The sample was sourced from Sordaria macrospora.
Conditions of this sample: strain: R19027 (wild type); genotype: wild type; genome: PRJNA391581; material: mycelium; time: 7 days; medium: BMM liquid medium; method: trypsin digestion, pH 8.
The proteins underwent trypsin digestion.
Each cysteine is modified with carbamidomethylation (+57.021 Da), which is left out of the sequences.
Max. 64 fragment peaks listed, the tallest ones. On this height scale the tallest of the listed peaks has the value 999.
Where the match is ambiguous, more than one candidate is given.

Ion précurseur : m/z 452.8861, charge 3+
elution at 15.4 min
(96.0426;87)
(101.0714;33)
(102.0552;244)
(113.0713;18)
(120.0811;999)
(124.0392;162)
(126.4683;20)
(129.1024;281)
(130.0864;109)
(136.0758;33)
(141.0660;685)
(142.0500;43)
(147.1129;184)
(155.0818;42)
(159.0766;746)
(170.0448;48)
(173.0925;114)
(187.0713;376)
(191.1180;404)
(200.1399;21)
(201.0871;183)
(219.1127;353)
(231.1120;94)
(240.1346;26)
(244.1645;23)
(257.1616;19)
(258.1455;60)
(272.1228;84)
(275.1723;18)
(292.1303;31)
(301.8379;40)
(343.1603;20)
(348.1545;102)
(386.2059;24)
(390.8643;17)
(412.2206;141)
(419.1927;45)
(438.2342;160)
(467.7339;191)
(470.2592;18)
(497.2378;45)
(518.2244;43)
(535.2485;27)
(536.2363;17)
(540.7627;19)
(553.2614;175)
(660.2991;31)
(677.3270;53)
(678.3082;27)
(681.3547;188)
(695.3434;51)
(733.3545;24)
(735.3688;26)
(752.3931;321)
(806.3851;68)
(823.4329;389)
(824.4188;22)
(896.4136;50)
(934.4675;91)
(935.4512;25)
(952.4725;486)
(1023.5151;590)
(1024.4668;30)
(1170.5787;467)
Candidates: {"GEFAEAAKDYQK": "near certain, 99%"}
Error: +0.5 ppm
Cleavages seen: 10 of 11
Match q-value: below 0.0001
Protein: TOM70 protein (SMACR_07824, A0A8S8ZQ78)
Location: 422-433
Organism: Sordaria macrospora
Stretches of unproven order: G1-E2
Fragment matches:
(96.0426;87) (?)
(101.0714;33) (imm Q)
(102.0552;244) (imm E)
(113.0713;18) (?)
(120.0811;999) (imm F)
(124.0392;162) (?)
(126.4683;20) (?)
(129.1024;281) (y1-18)
(130.0864;109) (y1-17)
(136.0758;33) (imm Y)
(141.0660;685) (?)
(142.0500;43) (?)
(147.1129;184) (y1)
(155.0818;42) (?)
(159.0766;746) (a2)
(170.0448;48) (?)
(173.0925;114) (int(AE-28))
(187.0713;376) (b2)
(191.1180;404) (int(FA-28))
(200.1399;21) (int(AK))
(201.0871;183) (int(AE))
(219.1127;353) (int(FA))
(231.1120;94) (?)
(240.1346;26) (?)
(244.1645;23) (?)
(257.1616;19) (y2-18)
(258.1455;60) (y2-17)
(272.1228;84) (int(AEA))
(275.1723;18) (y2)
(292.1303;31) (int(YQ))
(301.8379;40) (?)
(343.1603;20) (int(AEAA))
(348.1545;102) (int(EFA))
(386.2059;24) (int(AAKD))
(390.8643;17) (y10^3)
(412.2206;141) (y7^2)
(419.1927;45) (int(FAEA))
(438.2342;160) (y3)
(467.7339;191) (y8-18^2)
(470.2592;18) (?)
(497.2378;45) (?)
(518.2244;43) (?)
(535.2485;27) (y4-18)
(536.2363;17) (y4-17)
(540.7627;19) (?)
(553.2614;175) (y4)
(660.2991;31) (?)
(677.3270;53) (?)
(678.3082;27) (?)
(681.3547;188) (y5)
(695.3434;51) (?)
(733.3545;24) (?)
(735.3688;26) (y6-17)
(752.3931;321) (y6)
(806.3851;68) (?)
(823.4329;389) (y7)
(824.4188;22) (?)
(896.4136;50) (?)
(934.4675;91) (y8-18)
(935.4512;25) (y8-17)
(952.4725;486) (y8)
(1023.5151;590) (y9)
(1024.4668;30) (?)
(1170.5787;467) (y10)